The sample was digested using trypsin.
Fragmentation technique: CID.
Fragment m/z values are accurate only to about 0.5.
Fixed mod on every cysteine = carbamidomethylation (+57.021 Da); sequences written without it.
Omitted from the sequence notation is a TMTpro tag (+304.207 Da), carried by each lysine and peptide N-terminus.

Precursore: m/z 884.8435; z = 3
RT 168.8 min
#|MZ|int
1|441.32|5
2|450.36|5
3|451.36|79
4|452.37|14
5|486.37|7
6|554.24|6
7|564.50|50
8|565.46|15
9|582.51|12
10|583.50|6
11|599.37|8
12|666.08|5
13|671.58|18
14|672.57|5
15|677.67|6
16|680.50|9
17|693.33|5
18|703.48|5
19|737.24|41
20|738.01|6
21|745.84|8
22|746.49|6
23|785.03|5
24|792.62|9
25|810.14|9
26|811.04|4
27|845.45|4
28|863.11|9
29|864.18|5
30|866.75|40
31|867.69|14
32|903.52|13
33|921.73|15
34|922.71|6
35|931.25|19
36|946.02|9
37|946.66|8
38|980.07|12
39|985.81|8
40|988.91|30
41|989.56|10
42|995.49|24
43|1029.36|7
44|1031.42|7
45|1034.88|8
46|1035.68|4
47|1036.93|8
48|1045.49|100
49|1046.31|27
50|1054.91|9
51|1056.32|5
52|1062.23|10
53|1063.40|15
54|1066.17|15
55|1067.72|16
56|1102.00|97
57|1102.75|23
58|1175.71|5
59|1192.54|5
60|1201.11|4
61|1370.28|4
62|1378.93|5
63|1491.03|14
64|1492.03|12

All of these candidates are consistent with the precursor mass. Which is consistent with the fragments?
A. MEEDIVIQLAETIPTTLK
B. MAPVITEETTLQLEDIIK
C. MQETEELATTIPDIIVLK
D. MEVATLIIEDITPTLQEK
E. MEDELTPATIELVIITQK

Answer: B

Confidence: 99%
Interpreted peaks:
| m/z | ion |
|---|---|
| 1045.49 | b16++ |
| 1102.00 | b17++ |
| 451.36 | y1 |
| 564.50 | y2 |
| 737.24 | b11-H2O++ |
| 866.75 | b13++ |
| 988.91 | b15++ |
| 931.25 | b14++ |
| 565.46 | y2 iso1 |
| 921.73 | y5 |
| 1491.03 | b11 |
| 452.37 | y1 iso1 |
| 903.52 | y5-H2O |
| 1492.03 | b11 iso1 |
| 810.14 | b12++ |
| 792.62 | y4 |
| 1034.88 | y6 |
| 922.71 | y5 iso1 |
| 677.67 | y3 |
| 1175.71 | b8 |
| 703.48 | b4 |
| 1035.68 | y6 iso1 |